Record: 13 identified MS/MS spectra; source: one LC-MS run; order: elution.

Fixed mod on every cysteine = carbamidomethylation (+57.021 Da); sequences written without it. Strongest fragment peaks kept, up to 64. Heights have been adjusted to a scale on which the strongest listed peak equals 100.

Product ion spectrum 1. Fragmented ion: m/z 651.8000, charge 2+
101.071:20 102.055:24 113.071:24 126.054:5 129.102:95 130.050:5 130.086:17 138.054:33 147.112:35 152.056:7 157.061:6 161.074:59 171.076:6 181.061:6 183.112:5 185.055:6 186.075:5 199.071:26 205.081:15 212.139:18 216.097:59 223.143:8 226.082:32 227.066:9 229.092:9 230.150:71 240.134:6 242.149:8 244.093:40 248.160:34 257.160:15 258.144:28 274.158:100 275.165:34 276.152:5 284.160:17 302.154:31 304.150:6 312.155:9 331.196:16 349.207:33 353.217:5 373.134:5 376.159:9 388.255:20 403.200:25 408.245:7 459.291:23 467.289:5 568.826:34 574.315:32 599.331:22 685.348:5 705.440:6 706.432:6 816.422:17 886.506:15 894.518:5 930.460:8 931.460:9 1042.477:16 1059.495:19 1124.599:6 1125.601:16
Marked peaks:
y1	147.112
y3	388.255
y4	459.291
y5	574.315
y7	816.422
y8	930.460
y9	1059.495
b2	244.093
b3	373.134
y1-H2O	129.102
y1-NH3	130.086
y2-H2O	257.160
y2-NH3	258.144
y6-NH3	685.348
y9-NH3	1042.477
b2-H2O	226.082
b2-NH3	227.066
a2	216.097
immonium Q	101.071
immonium E	102.055
y8 isotope	931.460
Top candidate: NEENNQDALQK 99%

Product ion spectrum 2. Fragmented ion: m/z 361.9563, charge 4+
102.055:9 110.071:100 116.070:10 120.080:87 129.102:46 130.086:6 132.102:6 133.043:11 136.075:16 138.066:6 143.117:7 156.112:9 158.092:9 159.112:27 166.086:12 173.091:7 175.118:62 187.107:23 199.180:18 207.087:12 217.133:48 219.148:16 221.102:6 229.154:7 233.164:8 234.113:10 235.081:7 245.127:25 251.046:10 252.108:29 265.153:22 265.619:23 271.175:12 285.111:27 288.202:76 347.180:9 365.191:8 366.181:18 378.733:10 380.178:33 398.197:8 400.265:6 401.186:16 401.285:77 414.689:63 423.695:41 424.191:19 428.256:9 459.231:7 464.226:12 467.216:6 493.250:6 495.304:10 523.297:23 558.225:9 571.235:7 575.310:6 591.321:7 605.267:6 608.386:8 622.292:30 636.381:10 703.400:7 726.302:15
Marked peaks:
y1	175.118
y2	288.202
y3	401.285
b2	252.108
b3	365.191
b4	493.250
b5	622.292
b6++	380.178
b7++	423.695
y1-NH3	158.092
y2-NH3	271.175
b2-NH3	235.081
b3-H2O	347.180
b5-NH3	605.267
b7-H2O++	414.689
b8-H2O++	464.226
int SV-CO	159.112
int SV	187.107
immonium E	102.055
immonium H	110.071
Top candidate: HNLQEHSVVLIR 99%

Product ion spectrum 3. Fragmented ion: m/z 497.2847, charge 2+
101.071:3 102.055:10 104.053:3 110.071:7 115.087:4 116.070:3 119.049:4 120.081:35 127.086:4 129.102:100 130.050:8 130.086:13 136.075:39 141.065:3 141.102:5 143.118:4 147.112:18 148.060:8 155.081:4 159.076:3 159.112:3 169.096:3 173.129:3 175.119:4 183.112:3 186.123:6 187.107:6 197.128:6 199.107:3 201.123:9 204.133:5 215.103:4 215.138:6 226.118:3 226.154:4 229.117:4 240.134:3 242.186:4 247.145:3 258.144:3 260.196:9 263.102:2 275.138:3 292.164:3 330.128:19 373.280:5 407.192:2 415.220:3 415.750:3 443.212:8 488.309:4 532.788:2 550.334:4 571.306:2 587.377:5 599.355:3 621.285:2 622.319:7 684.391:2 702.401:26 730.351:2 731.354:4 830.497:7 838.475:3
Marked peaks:
y1	147.112
y2	260.196
y3	373.280
y4	488.309
y5	587.377
y6	702.401
y7	830.497
y7++	415.750
b2	292.164
b3	407.192
b5	621.285
y1-H2O	129.102
y1-NH3	130.086
y2-H2O	242.186
y6-H2O	684.391
b2-NH3	275.138
b7-H2O++	415.220
int DVD	330.128
int DVDL	443.212
immonium Y	136.075
Top candidate: YKDVDLLK 99%

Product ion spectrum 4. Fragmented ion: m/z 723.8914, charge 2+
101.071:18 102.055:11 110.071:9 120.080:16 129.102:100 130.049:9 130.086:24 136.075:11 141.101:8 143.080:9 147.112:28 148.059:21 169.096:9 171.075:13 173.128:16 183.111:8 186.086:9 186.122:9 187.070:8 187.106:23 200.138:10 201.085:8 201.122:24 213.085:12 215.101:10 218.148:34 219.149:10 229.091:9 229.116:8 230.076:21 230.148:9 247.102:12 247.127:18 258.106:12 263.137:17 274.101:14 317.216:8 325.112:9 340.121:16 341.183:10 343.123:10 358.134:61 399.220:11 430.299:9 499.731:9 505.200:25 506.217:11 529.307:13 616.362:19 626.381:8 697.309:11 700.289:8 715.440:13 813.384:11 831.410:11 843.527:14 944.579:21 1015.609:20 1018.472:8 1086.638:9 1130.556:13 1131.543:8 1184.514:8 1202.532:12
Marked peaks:
y1	147.112
y2	218.148
y3	317.216
y4	430.299
y6	616.362
y8	843.527
y9	944.579
y10	1015.609
y11	1086.638
b3	274.101
b9	831.410
b12	1130.556
y1-H2O	129.102
y1-NH3	130.086
y2-H2O	200.138
y2-NH3	201.122
b4-H2O	343.123
int VGEL	399.220
immonium E	102.055
Top candidate: GDTSAATKVGELVAK 99%

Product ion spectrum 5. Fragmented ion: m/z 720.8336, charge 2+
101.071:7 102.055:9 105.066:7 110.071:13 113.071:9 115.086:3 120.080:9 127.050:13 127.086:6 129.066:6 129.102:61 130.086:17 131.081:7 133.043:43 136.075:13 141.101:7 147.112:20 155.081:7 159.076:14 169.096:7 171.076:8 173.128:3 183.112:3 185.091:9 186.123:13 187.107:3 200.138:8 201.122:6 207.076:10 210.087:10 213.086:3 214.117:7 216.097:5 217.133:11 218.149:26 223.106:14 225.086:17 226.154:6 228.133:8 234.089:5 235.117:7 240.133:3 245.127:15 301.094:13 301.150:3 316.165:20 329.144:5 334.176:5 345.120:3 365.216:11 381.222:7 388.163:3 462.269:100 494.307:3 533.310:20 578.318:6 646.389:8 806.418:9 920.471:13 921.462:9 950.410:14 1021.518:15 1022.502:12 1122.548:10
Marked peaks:
y1	147.112
y2	218.149
y3	365.216
y4	462.269
y5	533.310
y6	646.389
y7	806.418
y8	920.471
y9	1021.518
y10	1122.548
b2	159.076
y1-H2O	129.102
y1-NH3	130.086
y2-H2O	200.138
y2-NH3	201.122
b3-H2O	301.094
a2	131.081
int APF	316.165
int NCL	388.163
immonium F	120.080
immonium C(cam)	133.043
Top candidate: ASCTTNCLAPFAK 99%

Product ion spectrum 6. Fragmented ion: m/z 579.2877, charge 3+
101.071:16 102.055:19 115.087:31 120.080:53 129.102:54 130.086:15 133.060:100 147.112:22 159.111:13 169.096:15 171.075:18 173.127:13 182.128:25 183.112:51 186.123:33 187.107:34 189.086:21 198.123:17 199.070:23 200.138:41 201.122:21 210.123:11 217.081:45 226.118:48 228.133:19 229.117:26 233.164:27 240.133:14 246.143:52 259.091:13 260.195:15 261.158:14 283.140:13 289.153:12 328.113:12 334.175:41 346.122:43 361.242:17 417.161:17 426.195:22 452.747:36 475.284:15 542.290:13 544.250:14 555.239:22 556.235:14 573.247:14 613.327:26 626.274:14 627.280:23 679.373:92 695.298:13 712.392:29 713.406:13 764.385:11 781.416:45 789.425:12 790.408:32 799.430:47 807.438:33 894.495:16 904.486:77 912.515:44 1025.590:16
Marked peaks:
y1	147.112
y2	260.195
y3	361.242
y4	475.284
y6	679.373
y7	807.438
y8	904.486
y8++	452.747
b2	228.133
b5	573.247
y1-H2O	129.102
y1-NH3	130.086
y7-H2O	789.425
y7-NH3	790.408
b2-H2O	210.123
b4-H2O	426.195
b5-H2O	555.239
b6-H2O	626.274
a1	101.071
a2	200.138
int PQG	283.140
int SEE-H2O	328.113
int SEE	346.122
int SEEA	417.161
int PQGFN	544.250
immonium E	102.055
immonium F	120.080
Top candidate: QVSEEASTPQGFNTLK 99%

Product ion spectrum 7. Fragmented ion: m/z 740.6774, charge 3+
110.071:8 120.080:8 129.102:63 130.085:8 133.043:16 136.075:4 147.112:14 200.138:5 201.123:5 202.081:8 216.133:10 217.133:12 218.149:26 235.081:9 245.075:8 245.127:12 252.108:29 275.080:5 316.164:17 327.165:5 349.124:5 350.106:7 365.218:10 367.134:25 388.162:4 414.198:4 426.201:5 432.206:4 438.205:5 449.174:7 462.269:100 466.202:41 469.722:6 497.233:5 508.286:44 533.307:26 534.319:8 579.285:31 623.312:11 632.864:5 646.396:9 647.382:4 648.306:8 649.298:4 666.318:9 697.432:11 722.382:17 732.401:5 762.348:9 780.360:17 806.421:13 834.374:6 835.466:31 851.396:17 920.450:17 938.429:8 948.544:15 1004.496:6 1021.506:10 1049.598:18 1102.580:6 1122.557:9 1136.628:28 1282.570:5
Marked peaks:
y1	147.112
y2	218.149
y3	365.218
y4	462.269
y5	533.307
y7	806.421
y9	1021.506
y10	1122.557
b2	252.108
b3	367.134
b4	466.202
b5	579.285
b6	666.318
b7	780.360
b8	851.396
b8++	426.201
b9	938.429
b9++	469.722
y1-H2O	129.102
y1-NH3	130.085
y2-H2O	200.138
y2-NH3	201.123
b2-NH3	235.081
b3-H2O	349.124
b3-NH3	350.106
b4-NH3	449.174
b6-H2O	648.306
b7-H2O	762.348
b8-NH3	834.374
a4	438.205
int SN	202.081
int PF-CO	217.133
int PF	245.127
int NC	275.080
int APF	316.164
int NCL	388.162
immonium H	110.071
immonium F	120.080
immonium C(cam)	133.043
Top candidate: NHDVISNASCTTNCLAPFAK 99%

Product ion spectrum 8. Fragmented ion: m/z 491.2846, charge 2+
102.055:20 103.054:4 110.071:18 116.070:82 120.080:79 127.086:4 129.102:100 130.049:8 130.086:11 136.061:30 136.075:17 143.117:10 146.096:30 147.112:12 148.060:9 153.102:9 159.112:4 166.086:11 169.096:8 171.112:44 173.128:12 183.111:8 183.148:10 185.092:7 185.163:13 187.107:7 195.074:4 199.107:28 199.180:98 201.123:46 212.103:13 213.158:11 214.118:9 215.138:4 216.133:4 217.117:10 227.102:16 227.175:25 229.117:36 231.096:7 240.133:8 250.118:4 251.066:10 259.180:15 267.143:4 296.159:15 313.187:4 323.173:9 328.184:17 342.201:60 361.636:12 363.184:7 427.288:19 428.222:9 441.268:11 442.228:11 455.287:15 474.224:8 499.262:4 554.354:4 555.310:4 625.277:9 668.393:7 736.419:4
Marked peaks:
y1	116.070
y2	217.117
b2	227.175
b3	342.201
b4	455.287
b5	554.354
b6	668.393
y2-H2O	199.107
y3-H2O	296.159
a2	199.180
a4	427.288
int DIV	328.184
int IDIV	441.268
int DIVN	442.228
Top candidate: LIDIVNPTP 99%

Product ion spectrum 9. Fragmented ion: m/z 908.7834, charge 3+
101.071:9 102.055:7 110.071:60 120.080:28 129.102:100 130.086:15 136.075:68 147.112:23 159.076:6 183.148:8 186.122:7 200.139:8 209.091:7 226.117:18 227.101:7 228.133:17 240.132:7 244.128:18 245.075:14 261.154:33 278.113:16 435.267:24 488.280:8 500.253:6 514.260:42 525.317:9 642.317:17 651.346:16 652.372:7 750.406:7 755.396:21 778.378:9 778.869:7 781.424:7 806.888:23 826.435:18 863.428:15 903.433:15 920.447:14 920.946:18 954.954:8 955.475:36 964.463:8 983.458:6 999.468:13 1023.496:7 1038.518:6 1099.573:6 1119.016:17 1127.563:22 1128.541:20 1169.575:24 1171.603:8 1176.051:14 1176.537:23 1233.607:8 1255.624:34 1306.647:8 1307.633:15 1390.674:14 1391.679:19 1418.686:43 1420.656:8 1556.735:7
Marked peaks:
y1	147.112
y2	261.154
y4	488.280
y5	651.346
y8++	500.253
y10	1169.575
y11	1306.647
b4	514.260
b5	642.317
b6	755.396
b7	826.435
b8	955.475
b10	1127.563
b11	1255.624
b12	1418.686
b13++	778.378
b14++	806.888
b15++	863.428
b16++	920.447
b19++	1119.016
b20++	1176.051
y1-H2O	129.102
y1-NH3	130.086
y2-NH3	244.128
b9-H2O	1038.518
b17-H2O++	954.954
a10	1099.573
int IN-CO	200.139
int IN	228.133
int ED	245.075
int YN	278.113
immonium Q	101.071
immonium E	102.055
immonium H	110.071
immonium F	120.080
immonium Y	136.075
b16++ isotope	920.946
Top candidate: RIEDQLAETAQYHGINSFYNLNK 99%

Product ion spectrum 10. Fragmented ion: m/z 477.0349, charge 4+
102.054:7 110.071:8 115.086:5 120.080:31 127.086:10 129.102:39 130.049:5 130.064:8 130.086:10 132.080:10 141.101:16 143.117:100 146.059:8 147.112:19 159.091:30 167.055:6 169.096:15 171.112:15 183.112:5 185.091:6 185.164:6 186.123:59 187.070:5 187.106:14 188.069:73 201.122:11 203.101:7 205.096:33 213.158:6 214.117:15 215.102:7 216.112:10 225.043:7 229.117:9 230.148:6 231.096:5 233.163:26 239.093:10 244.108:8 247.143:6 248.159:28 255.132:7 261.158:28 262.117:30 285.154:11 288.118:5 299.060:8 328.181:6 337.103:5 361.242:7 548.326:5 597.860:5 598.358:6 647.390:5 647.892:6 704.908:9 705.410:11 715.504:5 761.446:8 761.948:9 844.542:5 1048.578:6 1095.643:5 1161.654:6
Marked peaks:
y1	147.112
y2	248.159
y3	361.242
y6	715.504
y7	844.542
y9	1095.643
y9++	548.326
y10++	597.860
y11++	647.390
y12++	704.908
y13++	761.446
b2	171.112
b3	285.154
y1-H2O	129.102
y1-NH3	130.086
y2-H2O	230.148
a2	143.117
immonium E	102.054
immonium H	110.071
y10++ isotope	598.358
y11++ isotope	647.892
y12++ isotope	705.410
y13++ isotope	761.948
Top candidate: GINVLDVVNHEKLLITK 99%

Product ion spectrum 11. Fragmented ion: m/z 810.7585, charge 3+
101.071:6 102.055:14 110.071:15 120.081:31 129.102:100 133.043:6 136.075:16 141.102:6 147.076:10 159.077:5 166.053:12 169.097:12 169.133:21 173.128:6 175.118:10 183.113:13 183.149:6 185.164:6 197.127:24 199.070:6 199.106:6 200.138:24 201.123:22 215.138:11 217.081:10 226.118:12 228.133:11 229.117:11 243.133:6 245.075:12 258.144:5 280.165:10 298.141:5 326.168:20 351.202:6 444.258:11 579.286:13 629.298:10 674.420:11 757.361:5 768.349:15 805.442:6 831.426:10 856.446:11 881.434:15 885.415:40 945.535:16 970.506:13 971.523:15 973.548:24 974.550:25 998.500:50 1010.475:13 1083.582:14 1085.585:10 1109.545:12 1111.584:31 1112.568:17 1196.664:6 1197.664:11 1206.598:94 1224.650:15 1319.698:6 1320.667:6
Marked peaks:
y1	175.118
y6	768.349
y7	881.434
y8	1010.475
y9	1109.545
y10	1206.598
b6	629.298
b7	757.361
b9	885.415
b10	998.500
b11	1111.584
a10	970.506
a11	1083.582
int PVE	326.168
immonium Q	101.071
immonium E	102.055
immonium Y	136.075
Top candidate: NARTADQAGLIIPVEISVYEDR 99%

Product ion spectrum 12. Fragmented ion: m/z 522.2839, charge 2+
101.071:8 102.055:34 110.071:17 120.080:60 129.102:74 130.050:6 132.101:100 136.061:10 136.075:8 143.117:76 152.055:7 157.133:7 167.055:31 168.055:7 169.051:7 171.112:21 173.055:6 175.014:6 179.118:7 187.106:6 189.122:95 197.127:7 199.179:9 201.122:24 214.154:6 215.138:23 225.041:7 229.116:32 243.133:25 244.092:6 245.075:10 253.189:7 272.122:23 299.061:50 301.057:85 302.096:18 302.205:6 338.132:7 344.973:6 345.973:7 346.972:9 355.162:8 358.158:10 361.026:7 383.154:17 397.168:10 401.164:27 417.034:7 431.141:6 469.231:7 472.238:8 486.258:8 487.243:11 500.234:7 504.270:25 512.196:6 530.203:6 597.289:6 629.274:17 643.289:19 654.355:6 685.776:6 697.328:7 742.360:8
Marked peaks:
y1	132.101
y2	189.122
y3	302.205
b3	272.122
b4	401.164
b5	500.234
b6	629.274
b7	742.360
y2-H2O	171.112
b4-H2O	383.154
a2	129.102
a5	472.238
int GDE	302.096
int EVE	358.158
immonium E	102.055
Top candidate: VGDEVEIIGL 99%

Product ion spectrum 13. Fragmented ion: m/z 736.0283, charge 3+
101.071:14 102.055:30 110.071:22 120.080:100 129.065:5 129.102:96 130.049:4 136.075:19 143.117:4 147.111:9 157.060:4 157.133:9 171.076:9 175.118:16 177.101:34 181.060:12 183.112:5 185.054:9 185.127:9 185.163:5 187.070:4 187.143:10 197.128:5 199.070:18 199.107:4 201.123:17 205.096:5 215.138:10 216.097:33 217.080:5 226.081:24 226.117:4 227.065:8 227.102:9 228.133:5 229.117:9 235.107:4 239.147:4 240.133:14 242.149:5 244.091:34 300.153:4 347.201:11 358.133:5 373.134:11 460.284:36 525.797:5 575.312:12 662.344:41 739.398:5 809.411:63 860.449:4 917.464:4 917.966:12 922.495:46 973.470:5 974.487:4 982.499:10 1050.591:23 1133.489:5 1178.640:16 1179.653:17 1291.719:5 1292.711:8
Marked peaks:
y1	175.118
y3	347.201
y4	460.284
y5	575.312
y6	662.344
y7	809.411
y8	922.495
y9	1050.591
y9++	525.797
y10	1178.640
y11	1291.719
y13++	739.398
y15++	860.449
y16++	917.464
b2	244.091
b3	373.134
y17-NH3++	973.470
b2-H2O	226.081
b2-NH3	227.065
a2	216.097
int AL-CO	157.133
int AL	185.127
int DA	187.070
int DI-CO	201.123
int DI	229.117
int FS	235.107
int LQ	242.149
int DAL	300.153
int ENN	358.133
immonium Q	101.071
immonium E	102.055
immonium F	120.080
y10 isotope	1179.653
Top candidate: NEENNQDALQKLFSDIATR 99%

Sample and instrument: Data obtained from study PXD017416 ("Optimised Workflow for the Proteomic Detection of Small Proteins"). Organism: Bacillus subtilis subsp. subtilis str. 168. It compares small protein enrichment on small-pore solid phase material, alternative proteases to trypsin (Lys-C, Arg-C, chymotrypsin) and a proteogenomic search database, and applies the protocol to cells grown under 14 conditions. Experimental condition: strain: 168 trp+; material: cells (intracellular proteins); extract: Lys-C digest; method: Q Exactive, HCD. Protease for the digest: trypsin. The data were collected using HCD fragmentation.